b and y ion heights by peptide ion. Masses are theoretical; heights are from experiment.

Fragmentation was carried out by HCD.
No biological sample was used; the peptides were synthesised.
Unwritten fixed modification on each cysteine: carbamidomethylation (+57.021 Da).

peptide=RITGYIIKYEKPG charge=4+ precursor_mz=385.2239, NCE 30
m=173.092 h=0.50 <y2>
m=186.124 h=0.03 <b3(2+)>
m=270.192 h=0.44 <b2>
m=297.150 h=0.04 <y5(2+)>
m=301.187 h=0.15 <y3>
m=361.198 h=0.36 <y6(2+)>
m=371.240 h=0.15 <b3>
m=417.740 h=0.34 <y7(2+)>
m=428.262 h=1.00 <b4>
m=430.230 h=0.08 <y4>
m=474.282 h=0.18 <y8(2+)>
m=555.813 h=0.03 <y9(2+)>
m=584.324 h=0.10 <y10(2+)>
m=591.325 h=0.31 <b5>
m=593.293 h=0.39 <y5>
m=704.409 h=0.03 <b6>
m=721.388 h=0.37 <y6>
m=834.472 h=0.07 <y7>

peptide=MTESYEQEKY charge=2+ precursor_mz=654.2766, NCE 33
m=182.081 h=0.16 <y1>
m=233.095 h=0.68 <b2>
m=310.176 h=0.72 <y2>
m=362.138 h=0.29 <b3>
m=439.219 h=0.31 <y3>
m=449.170 h=0.08 <b4>
m=567.277 h=0.33 <y4>
m=696.320 h=0.42 <y5>
m=859.383 h=0.41 <y6>
m=946.415 h=1.00 <y7>
m=1075.458 h=0.88 <y8>
m=1176.505 h=0.64 <y9>

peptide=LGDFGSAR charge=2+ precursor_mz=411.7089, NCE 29
m=171.113 h=0.17 <b2>
m=175.119 h=0.07 <y1>
m=246.156 h=0.02 <y2>
m=269.143 h=0.02 <y5(2+)>
m=286.140 h=0.21 <b3>
m=326.656 h=0.01 <y6(2+)>
m=333.188 h=0.05 <y3>
m=390.210 h=0.45 <y4>
m=537.278 h=0.61 <y5>
m=652.305 h=0.45 <y6>
m=709.326 h=1.00 <y7>

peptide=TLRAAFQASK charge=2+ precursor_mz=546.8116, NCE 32
m=147.113 h=0.64 <y1>
m=215.139 h=0.09 <b2>
m=234.145 h=1.00 <y2>
m=257.161 h=0.01 <b5(2+)>
m=305.182 h=0.45 <y3>
m=330.695 h=0.08 <b6(2+)>
m=371.240 h=0.11 <b3>
m=394.724 h=0.38 <b7(2+)>
m=430.243 h=0.17 <b8(2+)>
m=433.241 h=0.08 <y4>
m=439.746 h=0.03 <y8(2+)>
m=442.277 h=0.05 <b4>
m=473.759 h=0.04 <b9(2+)>
m=496.288 h=0.06 <y9(2+)>
m=513.314 h=0.23 <b5>
m=580.309 h=0.08 <y5>
m=651.346 h=0.05 <y6>
m=660.383 h=0.53 <b6>
m=722.383 h=0.13 <y7>
m=788.441 h=0.78 <b7>
m=859.478 h=0.76 <b8>
m=878.484 h=0.05 <y8>
m=946.510 h=0.49 <b9>

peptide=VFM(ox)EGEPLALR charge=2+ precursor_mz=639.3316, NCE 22
m=175.119 h=0.06 <y1>
m=247.144 h=0.17 <b2>
m=288.203 h=0.07 <y2>
m=359.240 h=0.07 <y3>
m=394.180 h=0.21 <b3>
m=472.324 h=0.01 <y4>
m=516.263 h=1.00 <y9(2+)>
m=523.222 h=0.14 <b4>
m=569.377 h=0.59 <y5>
m=580.244 h=0.04 <b5>
m=589.797 h=0.50 <y10(2+)>
m=698.420 h=0.10 <y6>
m=709.286 h=0.21 <b6>
m=755.441 h=0.40 <y7>
m=806.339 h=0.01 <b7>
m=884.484 h=0.43 <y8>
m=919.423 h=0.03 <b8>
m=990.460 h=0.03 <b9>
m=1031.519 h=0.31 <y9>
m=1103.544 h=0.03 <b10>
m=1178.587 h=0.01 <y10>

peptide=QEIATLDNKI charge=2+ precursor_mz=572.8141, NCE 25
m=132.102 h=0.11 <y1>
m=258.108 h=0.60 <b2>
m=260.197 h=0.16 <y2>
m=371.193 h=0.27 <b3>
m=374.240 h=0.42 <y3>
m=387.721 h=0.06 <y7(2+)>
m=442.230 h=0.10 <b4>
m=444.263 h=0.11 <y8(2+)>
m=489.267 h=0.50 <y4>
m=507.267 h=0.13 <b9(2+)>
m=543.277 h=0.04 <b5>
m=602.351 h=0.56 <y5>
m=656.361 h=0.04 <b6>
m=703.398 h=0.90 <y6>
m=771.388 h=0.06 <b7>
m=774.436 h=1.00 <y7>
m=885.431 h=0.05 <b8>
m=887.520 h=0.66 <y8>
m=1016.562 h=0.07 <y9>

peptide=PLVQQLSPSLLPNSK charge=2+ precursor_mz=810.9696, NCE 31
m=147.113 h=0.18 <y1>
m=211.144 h=0.59 <b2>
m=234.145 h=0.11 <y2>
m=310.213 h=0.21 <b3>
m=348.188 h=0.06 <y3>
m=438.271 h=0.20 <b4>
m=445.241 h=1.00 <y4>
m=558.325 h=0.28 <y5>
m=566.330 h=0.16 <b5>
m=679.414 h=0.11 <b6>
m=758.441 h=0.05 <y7>
m=766.446 h=0.11 <b7>
m=855.493 h=0.33 <y8>
m=942.525 h=0.33 <y9>
m=1055.609 h=0.21 <y10>
m=1063.615 h=0.07 <b10>
m=1176.699 h=0.08 <b11>
m=1183.668 h=0.15 <y11>
m=1311.727 h=0.11 <y12>
m=1410.795 h=0.06 <y13>

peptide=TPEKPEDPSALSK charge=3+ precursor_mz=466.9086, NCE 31
m=147.113 h=0.25 <y1>
m=199.108 h=0.25 <b2>
m=234.145 h=0.24 <y2>
m=301.679 h=0.48 <y6(2+)>
m=328.150 h=0.04 <b3>
m=341.674 h=0.05 <b6(2+)>
m=347.229 h=0.09 <y3>
m=399.187 h=0.27 <b7(2+)>
m=418.266 h=0.11 <y4>
m=456.245 h=0.06 <b4>
m=472.240 h=0.17 <y9(2+)>
m=505.298 h=0.23 <y5>
m=526.748 h=0.07 <b10(2+)>
m=536.288 h=0.26 <y10(2+)>
m=600.809 h=0.27 <y11(2+)>
m=602.351 h=0.93 <y6>
m=649.335 h=1.00 <y12(2+)>
m=682.341 h=0.05 <b6>
m=717.378 h=0.09 <y7>
m=797.368 h=0.14 <b7>
m=846.420 h=0.04 <y8>
m=943.473 h=0.48 <y9>
m=1052.490 h=0.05 <b10>
m=1071.568 h=0.03 <y10>

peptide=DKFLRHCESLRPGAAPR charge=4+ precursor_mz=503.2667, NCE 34
m=175.119 h=0.08 <y1>
m=244.129 h=0.05 <b2>
m=272.172 h=0.01 <y2>
m=284.664 h=0.04 <y6(2+)>
m=330.695 h=0.01 <b5(2+)>
m=343.209 h=0.01 <y3>
m=362.714 h=0.01 <y7(2+)>
m=391.198 h=0.03 <b3>
m=399.224 h=0.02 <b6(2+)>
m=405.208 h=0.01 <y11(3+)>
m=414.246 h=0.01 <y4>
m=419.256 h=0.01 <y8(2+)>
m=450.895 h=0.03 <y12(3+)>
m=462.772 h=0.08 <y9(2+)>
m=471.267 h=0.02 <y5>
m=479.240 h=0.01 <b7(2+)>
m=481.582 h=0.01 <b11(3+)>
m=502.928 h=0.15 <y13(3+)>
m=527.294 h=0.06 <y10(2+)>
m=540.623 h=0.33 <y14(3+)>
m=543.761 h=0.01 <b8(2+)>
m=568.320 h=0.07 <y6>
m=580.298 h=0.01 <b15(3+)>
m=587.277 h=0.01 <b9(2+)>
m=589.646 h=1.00 <y15(3+)>
m=607.309 h=0.08 <y11(2+)>
m=632.344 h=0.02 <y16(3+)>
m=660.383 h=0.01 <b5>
m=675.838 h=0.04 <y12(2+)>
m=797.442 h=0.01 <b6>

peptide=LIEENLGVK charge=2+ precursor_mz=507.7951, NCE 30
m=147.113 h=0.12 <y1>
m=227.175 h=0.22 <b2>
m=246.181 h=0.02 <y2>
m=303.203 h=0.06 <y3>
m=356.218 h=0.02 <b3>
m=416.287 h=0.03 <y4>
m=451.253 h=0.04 <y8(2+)>
m=530.330 h=0.06 <y5>
m=659.372 h=0.14 <y6>
m=788.415 h=1.00 <y7>
m=901.499 h=0.17 <y8>

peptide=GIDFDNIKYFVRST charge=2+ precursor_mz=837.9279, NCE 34
m=120.066 h=0.02 <y1>
m=171.113 h=0.36 <b2>
m=286.140 h=0.53 <b3>
m=363.199 h=0.21 <y3>
m=433.208 h=0.03 <b4>
m=450.751 h=0.08 <y7(2+)>
m=462.267 h=0.17 <y4>
m=507.293 h=0.02 <y8(2+)>
m=548.235 h=0.06 <b5>
m=564.314 h=0.08 <y9(2+)>
m=609.336 h=0.47 <y5>
m=621.828 h=0.07 <y10(2+)>
m=662.278 h=0.07 <b6>
m=695.362 h=0.15 <y11(2+)>
m=734.883 h=0.03 <b12(2+)>
m=752.875 h=0.16 <y12(2+)>
m=772.399 h=0.92 <y6>
m=775.362 h=0.05 <b7>
m=778.399 h=0.01 <b13(2+)>
m=809.417 h=0.02 <y13(2+)>
m=900.494 h=1.00 <y7>
m=1013.578 h=0.24 <y8>
m=1066.520 h=0.03 <b9>
m=1127.621 h=0.30 <y9>
m=1213.589 h=0.02 <b10>
m=1242.648 h=0.29 <y10>
m=1312.657 h=0.01 <b11>
m=1389.716 h=0.11 <y11>
m=1504.743 h=0.15 <y12>

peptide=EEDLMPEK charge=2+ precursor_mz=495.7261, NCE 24
m=147.113 h=0.07 <y1>
m=259.092 h=0.05 <b2>
m=276.155 h=0.04 <y2>
m=309.170 h=0.01 <y5(2+)>
m=366.683 h=0.02 <y6(2+)>
m=373.208 h=1.00 <y3>
m=374.119 h=0.02 <b3>
m=487.203 h=0.01 <b4>
m=504.249 h=0.53 <y4>
m=617.333 h=0.10 <y5>
m=618.244 h=0.01 <b5>
m=732.360 h=0.30 <y6>
m=861.402 h=0.02 <y7>

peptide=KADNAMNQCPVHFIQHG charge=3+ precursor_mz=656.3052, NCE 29
m=200.139 h=0.16 <b2>
m=213.098 h=1.00 <y2>
m=315.166 h=0.22 <b3>
m=341.157 h=0.13 <y3>
m=369.688 h=0.34 <y6(2+)>
m=373.169 h=0.15 <b7(2+)>
m=437.198 h=0.23 <b8(2+)>
m=454.241 h=0.22 <y4>
m=467.748 h=0.26 <y8(2+)>
m=500.246 h=0.26 <b5>
m=517.213 h=0.14 <b9(2+)>
m=547.764 h=0.17 <y9(2+)>
m=601.309 h=0.36 <y5>
m=631.287 h=0.38 <b6>
m=668.814 h=0.16 <y11(2+)>
m=683.803 h=0.36 <b12(2+)>
m=734.335 h=0.29 <y12(2+)>
m=738.368 h=0.53 <y6>
m=745.330 h=0.17 <b7>
m=757.337 h=0.30 <b13(2+)>
m=769.853 h=0.11 <y13(2+)>
m=813.879 h=0.29 <b14(2+)>
m=826.875 h=0.16 <y14(2+)>
m=873.388 h=0.25 <b8>
m=877.909 h=0.59 <b15(2+)>
m=884.388 h=0.25 <y15(2+)>
m=919.907 h=0.30 <y16(2+)>
m=934.489 h=0.67 <y8>
m=1033.419 h=0.20 <b9>
m=1229.540 h=0.11 <b11>